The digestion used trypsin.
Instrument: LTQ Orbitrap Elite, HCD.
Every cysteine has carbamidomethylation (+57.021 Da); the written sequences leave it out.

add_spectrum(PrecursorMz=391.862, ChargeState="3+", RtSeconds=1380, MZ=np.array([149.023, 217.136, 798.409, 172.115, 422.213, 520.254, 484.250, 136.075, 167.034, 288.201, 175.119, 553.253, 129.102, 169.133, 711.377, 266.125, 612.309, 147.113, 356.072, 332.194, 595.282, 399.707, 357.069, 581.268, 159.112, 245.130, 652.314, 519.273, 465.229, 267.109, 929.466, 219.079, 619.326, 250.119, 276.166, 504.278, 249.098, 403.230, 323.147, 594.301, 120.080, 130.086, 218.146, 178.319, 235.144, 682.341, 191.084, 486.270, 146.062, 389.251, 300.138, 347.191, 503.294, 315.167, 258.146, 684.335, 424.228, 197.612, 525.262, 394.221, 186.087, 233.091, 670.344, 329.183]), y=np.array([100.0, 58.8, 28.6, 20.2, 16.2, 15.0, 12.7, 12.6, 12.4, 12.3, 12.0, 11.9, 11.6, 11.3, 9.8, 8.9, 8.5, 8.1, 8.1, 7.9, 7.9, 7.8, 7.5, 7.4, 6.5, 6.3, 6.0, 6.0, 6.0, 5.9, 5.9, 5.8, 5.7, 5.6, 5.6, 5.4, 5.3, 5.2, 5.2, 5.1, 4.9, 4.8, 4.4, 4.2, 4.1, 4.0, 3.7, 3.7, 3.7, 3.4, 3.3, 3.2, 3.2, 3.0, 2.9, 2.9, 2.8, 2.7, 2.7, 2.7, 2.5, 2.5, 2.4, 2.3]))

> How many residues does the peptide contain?
10 residues long.

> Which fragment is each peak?
y1-H2O = 129.102, y1-NH3 = 130.086, y1 = 147.113, a2 = 217.136, y2 = 218.146, b2 = 245.130, int SVQ = 315.167, y3-H2O = 329.183, y3 = 347.191, y7^2+ = 399.707, y8^2+ = 465.229, y4 = 484.250, y5-H2O = 594.301, y5-NH3 = 595.282, y5 = 612.309, y6 = 711.377, y7 = 798.409

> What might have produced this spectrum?
MIMSVQHEAK, 0.99